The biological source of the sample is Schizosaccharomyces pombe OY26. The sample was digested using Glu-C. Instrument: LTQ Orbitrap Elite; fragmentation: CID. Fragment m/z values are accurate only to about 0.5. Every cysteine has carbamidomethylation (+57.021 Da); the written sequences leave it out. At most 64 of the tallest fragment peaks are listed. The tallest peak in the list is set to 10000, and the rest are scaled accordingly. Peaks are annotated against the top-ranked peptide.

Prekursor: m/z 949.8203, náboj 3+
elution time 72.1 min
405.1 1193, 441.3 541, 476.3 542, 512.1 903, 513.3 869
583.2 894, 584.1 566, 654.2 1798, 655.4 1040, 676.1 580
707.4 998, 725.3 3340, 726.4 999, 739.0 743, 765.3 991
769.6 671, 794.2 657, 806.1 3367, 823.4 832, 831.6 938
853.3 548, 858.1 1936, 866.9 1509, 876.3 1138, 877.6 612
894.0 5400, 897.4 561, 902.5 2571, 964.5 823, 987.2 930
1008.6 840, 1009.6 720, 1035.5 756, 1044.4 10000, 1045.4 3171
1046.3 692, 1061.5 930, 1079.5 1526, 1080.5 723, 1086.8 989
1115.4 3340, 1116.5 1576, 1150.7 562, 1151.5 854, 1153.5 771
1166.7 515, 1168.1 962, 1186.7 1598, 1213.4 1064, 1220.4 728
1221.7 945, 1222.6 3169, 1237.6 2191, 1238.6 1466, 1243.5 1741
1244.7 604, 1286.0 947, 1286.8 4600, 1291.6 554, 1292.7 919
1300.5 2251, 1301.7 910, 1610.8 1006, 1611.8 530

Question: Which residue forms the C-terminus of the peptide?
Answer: Glutamate, written E.

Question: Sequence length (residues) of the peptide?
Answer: Residues: 33.

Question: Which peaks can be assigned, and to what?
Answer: y3 +KEE = 405.1, y4 +A = 476.3, y8 = 876.3, y10 +PA = 1044.4, y11 +A = 1115.4, y13 +GA = 1243.5, y14 +G = 1300.5, y18 = 1610.8, y18(2+) = 806.1, y28(2+) = 1168.1, b14 = 1166.7, b15 +A = 1237.6, b18(2+) +PAA = 739.0, b21(2+) +AGG = 831.6, b22(2+) +A = 866.9, b23(2+) +A = 902.5, b27(2+) = 1086.8, b28(2+) +E = 1151.5, b29(2+) +A = 1186.7, b30(2+) +A = 1222.6, b31(2+) +K = 1286.0, b22-18(2+) or b31(3+) = 858.1, b23-18(2+) or b23-17(2+) = 894.0, y10 iso1 = 1045.4, y11 iso1 = 1116.5, b15 iso1 = 1238.6, y13 iso1 = 1244.7, y14 iso1 = 1301.7, y18 iso1 = 1611.8

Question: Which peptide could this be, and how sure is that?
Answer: KLATVPSGGAAAAAAPAAAGGAAPAAEEAAKEE
Certainty: 0.99
Close rivals: nothing close